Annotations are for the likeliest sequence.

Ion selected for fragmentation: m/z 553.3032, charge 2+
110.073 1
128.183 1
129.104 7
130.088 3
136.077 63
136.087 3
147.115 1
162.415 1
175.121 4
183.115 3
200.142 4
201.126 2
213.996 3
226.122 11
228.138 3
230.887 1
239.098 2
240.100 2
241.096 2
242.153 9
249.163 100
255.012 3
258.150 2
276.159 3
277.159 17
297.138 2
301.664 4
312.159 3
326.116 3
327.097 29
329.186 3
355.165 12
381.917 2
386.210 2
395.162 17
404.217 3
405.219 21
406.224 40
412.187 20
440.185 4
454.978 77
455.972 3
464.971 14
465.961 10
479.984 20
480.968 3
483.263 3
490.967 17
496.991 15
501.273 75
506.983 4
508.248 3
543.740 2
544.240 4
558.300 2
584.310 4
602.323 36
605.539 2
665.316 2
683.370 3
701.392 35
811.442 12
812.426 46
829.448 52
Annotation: 129.104: y1-18 | 130.088: y1-17 | 136.077: immonium Y | 147.115: y1 | 183.115: internal-VT-18 | 200.142: internal-QV-28 | 201.126: internal-VT | 226.122: internal-PQ | 228.138: internal-QV | 242.153: internal-IQ | 249.163: a2 | 258.150: y2-18 | 276.159: y2 | 277.159: b2 | 301.664: y5(2+) | 329.186: internal-QVT | 355.165: internal-PQE | 386.210: y3-18 | 404.217: y3 | 405.219: b3 | 406.224: y7-18(2+) | 483.263: y4-18 | 501.273: y4 | 584.310: y5-18 | 602.323: y5 | 701.392: y6 | 811.442: y7-18 | 829.448: y7
First choice: YIQVTPQEK, 99%
PTMs: none
Molecular formula: C50H80N12O16
Bonds covered: 7 of 8
Measured neutral mass: 1104.592 Da
Order not shown by the fragments: Y1-I2

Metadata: This sample is of Homo sapiens origin. The experiment used HCD for fragmentation.